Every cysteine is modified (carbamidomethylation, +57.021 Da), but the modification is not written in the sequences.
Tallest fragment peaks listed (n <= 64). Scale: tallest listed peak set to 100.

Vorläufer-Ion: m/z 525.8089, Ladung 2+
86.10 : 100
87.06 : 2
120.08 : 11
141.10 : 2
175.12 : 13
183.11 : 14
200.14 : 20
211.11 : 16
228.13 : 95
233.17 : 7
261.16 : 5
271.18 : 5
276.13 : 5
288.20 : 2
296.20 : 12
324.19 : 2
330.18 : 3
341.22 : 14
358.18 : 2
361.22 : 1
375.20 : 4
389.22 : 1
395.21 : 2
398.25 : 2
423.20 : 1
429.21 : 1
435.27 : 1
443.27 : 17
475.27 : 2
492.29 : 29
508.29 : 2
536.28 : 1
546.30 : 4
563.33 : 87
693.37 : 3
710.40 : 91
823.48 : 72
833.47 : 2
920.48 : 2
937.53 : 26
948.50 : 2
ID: INLFAGFLR (very high, 99%)
Elemental formula: C51H79N13O11; Precursor mass error: +1.0 ppm; Intensity explained: 91%; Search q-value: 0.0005; Source protein: FAS1 domain-containing protein (SMACR_05783, A0A8S8ZEW8); Protein positions: 92-100; Species: Sordaria macrospora; Measured neutral mass: 1049.603 Da; Order not fixed by the main ion series: none
Peak labels:
  175.12 y1
  288.20 y2
  435.27 y3
  492.29 y4
  563.33 y5
  710.40 y6
  823.48 y7
  937.53 y8
  228.13 b2
  341.22 b3
  271.18 y2-NH3
  475.27 y4-NH3
  546.30 y5-NH3
  693.37 y6-NH3
  211.11 b2-NH3
  324.19 b3-NH3
  200.14 a2
  233.17 internal-LF-CO
  261.16 internal-LF
  276.13 internal-FAG
  375.20 internal-NLF
  389.22 internal-LFAG
  423.20 internal-FAGF
  86.10 imm(L/I)
  87.06 imm(N)
  120.08 imm(F)

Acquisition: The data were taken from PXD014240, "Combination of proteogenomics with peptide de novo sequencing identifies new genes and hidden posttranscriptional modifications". Species sampled: Sordaria macrospora. Recorded for this sample: strain: R19027 (wild type); genotype: wild type; genome: PRJNA391581; material: mycelium; time: 7 days; medium: BMM liquid medium; method: trypsin digestion, pH 8. Protease for the digest: trypsin.